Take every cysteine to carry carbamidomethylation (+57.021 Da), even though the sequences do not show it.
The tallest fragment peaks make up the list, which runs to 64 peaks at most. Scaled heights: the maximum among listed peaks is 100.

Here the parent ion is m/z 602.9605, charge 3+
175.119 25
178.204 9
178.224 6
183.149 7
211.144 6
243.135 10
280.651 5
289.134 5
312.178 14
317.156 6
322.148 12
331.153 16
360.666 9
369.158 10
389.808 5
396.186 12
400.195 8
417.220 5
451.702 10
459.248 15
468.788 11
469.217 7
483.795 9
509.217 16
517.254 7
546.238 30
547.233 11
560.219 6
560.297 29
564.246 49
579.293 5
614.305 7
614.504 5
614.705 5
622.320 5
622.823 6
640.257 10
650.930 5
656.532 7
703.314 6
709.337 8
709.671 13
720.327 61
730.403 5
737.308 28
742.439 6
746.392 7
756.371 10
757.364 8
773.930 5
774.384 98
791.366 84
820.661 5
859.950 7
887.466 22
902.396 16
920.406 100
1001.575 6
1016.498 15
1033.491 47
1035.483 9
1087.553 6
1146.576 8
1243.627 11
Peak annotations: 175.119 y1, 312.178 y2, 459.248 y3, 560.297 y4, 280.651 y4++, 720.327 y5, 360.666 y5++, 791.366 y6, 396.186 y6++, 920.406 y7, 1033.491 y8, 517.254 y8++, 1146.576 y9, 1243.627 y10, 622.320 y10++, 289.134 b2, 564.246 b5, 331.153 b6++, 774.384 b7, 887.466 b8, 1087.553 b10, 902.396 y7-H2O, 451.702 y7-H2O++, 546.238 b5-H2O, 322.148 b6-H2O++, 756.371 b7-H2O, 757.364 b7-NH3, 746.392 a7, 183.149 int(PL-CO), 211.144 int(PL), 243.135 int(LE), 622.823 y10++ iso1
Best hit: KCSTSPLLEACTFHR (confidence 0.99)
PTMs: only the fixed ones; Molecular formula: C76H123N23O24S2; Calculated monoisotopic mass: 1805.8553 Da; Precursor error: +2.4 ppm; Bond coverage: 11 of 14

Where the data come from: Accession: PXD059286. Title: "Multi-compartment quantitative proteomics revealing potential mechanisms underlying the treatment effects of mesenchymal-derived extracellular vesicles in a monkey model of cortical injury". Derived from Macaca mulatta. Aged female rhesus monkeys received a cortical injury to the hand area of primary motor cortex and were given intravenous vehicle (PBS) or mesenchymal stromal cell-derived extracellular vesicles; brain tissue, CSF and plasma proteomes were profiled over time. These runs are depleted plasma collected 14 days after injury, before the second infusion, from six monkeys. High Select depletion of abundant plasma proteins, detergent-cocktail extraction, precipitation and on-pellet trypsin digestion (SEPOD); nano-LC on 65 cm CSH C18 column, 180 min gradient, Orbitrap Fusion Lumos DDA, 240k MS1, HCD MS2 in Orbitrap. Experimental condition: material: depleted plasma; health: cortical injury of primary motor cortex; time: 14 days after injury (before second infusion). enzyme=trypsin. Precursors were fragmented using HCD; instrument: Orbitrap Fusion Lumos.